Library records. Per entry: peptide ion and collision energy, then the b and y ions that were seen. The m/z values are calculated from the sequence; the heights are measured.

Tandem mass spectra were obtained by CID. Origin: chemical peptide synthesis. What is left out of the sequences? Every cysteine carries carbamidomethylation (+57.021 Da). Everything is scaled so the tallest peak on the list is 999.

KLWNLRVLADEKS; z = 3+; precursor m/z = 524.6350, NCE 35
182.097	20	y3++
234.145	30	y2
242.186	20	b2
328.200	20	b5++
363.187	270	y3
381.206	20	y7++
406.250	40	b6++
428.266	30	b3
455.785	20	b7++
459.256	50	y8++
478.214	240	y4
512.327	180	b8++
515.798	190	y9++
547.845	60	b9++
549.251	40	y5
572.820	60	y10++
605.359	999	b10++
662.336	60	y6
665.859	260	y11++
669.880	829	b11++
722.401	679	y12++
733.928	410	b12++
761.404	20	y7
811.494	10	b6

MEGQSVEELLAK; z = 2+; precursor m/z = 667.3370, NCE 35
218.150	80	y2
261.090	320	b2
318.112	70	b3
331.234	100	y3
444.318	110	y4
446.170	190	b4
533.202	50	b5
537.295	50	y10++
573.361	130	y5
601.817	100	y11++
632.271	100	b6
702.403	549	y6
761.313	40	b7
801.472	270	y7
888.504	859	y8
890.356	50	b8
1003.440	60	b9
1016.562	80	y9
1073.584	999	y10
1116.524	100	b10
1187.561	60	b11
1202.626	100	y11

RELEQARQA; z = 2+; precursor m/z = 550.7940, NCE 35
218.114	30	y2
286.151	100	b2
328.672	20	b5++
364.190	20	b6++
374.215	40	y3
399.235	120	b3
442.241	999	b7++
445.252	70	y4
506.270	559	b8++
528.278	529	b4
573.310	420	y5
656.336	290	b5
702.353	80	y6
727.373	280	b6
815.437	260	y7
883.474	30	b7
944.480	190	y8

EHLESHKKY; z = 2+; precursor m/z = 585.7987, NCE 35
267.109	125	b2
310.176	250	y2
380.193	83	b3
438.271	125	y3
495.262	999	b8++
509.235	166	b4
521.277	166	y8++
575.330	166	y4
662.362	125	y5
861.421	250	b7
904.489	208	y7

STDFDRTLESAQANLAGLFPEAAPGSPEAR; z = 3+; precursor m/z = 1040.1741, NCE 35
472.251	80	y4
541.267	120	y11++
559.283	20	y5
614.801	60	y12++
616.305	40	y6
671.344	10	y13++
699.854	30	y14++
711.828	20	b13++
713.358	749	y7
722.310	10	b6
735.373	10	y15++
768.850	40	b14++
784.395	160	y8
791.915	20	y16++
823.358	20	b7
825.392	110	b15++
848.936	30	y17++
855.432	120	y9
860.910	90	b16++
884.455	50	y18++
889.421	100	b17++
936.442	100	b8
945.963	330	b18++
948.484	50	y19++
984.003	50	y20++
984.474	110	y10
1019.497	769	b19++
1027.519	30	y21++
1065.485	80	b9
1068.024	20	b20++
1081.527	999	y11
1092.040	20	y22++
1132.545	20	b21++
1148.582	20	y23++
1152.517	40	b10
1168.064	130	b22++
1203.582	509	b23++
1223.554	60	b11
1228.596	320	y12
1252.109	10	b24++
1277.156	10	y25++
1280.619	30	b25++
1324.135	30	b26++
1334.670	10	y26++
1341.680	40	y13
1351.612	40	b12
1398.701	110	y14
1408.204	20	y27++
1422.650	30	b13
1437.183	20	b28++
1469.738	50	y15
1472.702	30	b29++
1649.777	30	b15
1720.814	20	b16
1890.919	30	b18

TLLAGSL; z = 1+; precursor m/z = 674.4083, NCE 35
215.139	90	b2
219.134	50	y2
276.155	70	y3
328.223	380	b3
347.193	210	y4
399.260	420	b4
456.282	320	b5
460.277	789	y5
543.314	999	b6
573.361	30	y6

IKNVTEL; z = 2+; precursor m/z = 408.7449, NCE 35
132.102	294	y1
242.186	242	b2
261.145	137	y2
278.676	126	b5++
343.198	347	b6++
352.203	179	y6++
356.229	53	b3
362.192	431	y3
455.298	379	b4
461.261	32	y4
556.345	379	b5
575.304	315	y5
685.388	999	b6
703.398	284	y6

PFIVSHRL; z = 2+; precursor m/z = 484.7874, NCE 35
245.128	809	b2
288.203	80	y2
306.185	20	y5++
358.213	539	b3
362.727	130	y6++
419.240	529	b7++
425.262	250	y3
436.261	270	y7++
457.281	250	b4
512.294	849	y4
544.313	60	b5
611.362	999	y5
681.372	40	b6
724.446	929	y6
837.473	30	b7
871.515	90	y7

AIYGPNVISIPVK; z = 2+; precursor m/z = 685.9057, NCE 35
343.234	260	y3
348.192	30	b3
405.213	40	b4
456.318	40	y4
483.803	80	y9++
512.313	20	y10++
543.350	90	y5
593.845	999	y11++
650.387	20	y12++
656.434	130	y6
715.377	50	b7
755.503	20	y7
828.461	50	b8
915.493	30	b9
966.598	180	y9
1023.620	210	y10
1028.578	170	b10
1186.683	110	y11
1224.699	10	b12

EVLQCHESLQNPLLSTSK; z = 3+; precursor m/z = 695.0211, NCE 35
229.118	166	b2
324.700	83	y6++
342.202	250	b3
373.226	333	y7++
422.225	250	y4
430.248	166	y8++
494.277	166	y9++
535.309	250	y5
548.758	166	b9++
594.335	166	y11++
612.788	333	b10++
630.292	83	b5
648.393	250	y6
658.856	250	y12++
669.809	583	b11++
718.335	83	b12++
745.445	999	y7
774.877	166	b13++
807.401	333	y14++
831.419	166	b14++
859.488	749	y8
871.431	250	y15++
925.459	333	b16++
927.973	666	y16++
968.975	250	b17++
977.507	333	y17++
987.547	250	y9

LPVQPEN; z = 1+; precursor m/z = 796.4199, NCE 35
262.103	20	y2
310.213	30	b3
359.156	380	y3
438.271	999	b4
487.215	100	y4
535.324	30	b5
586.283	20	y5
664.366	290	b6
683.336	130	y6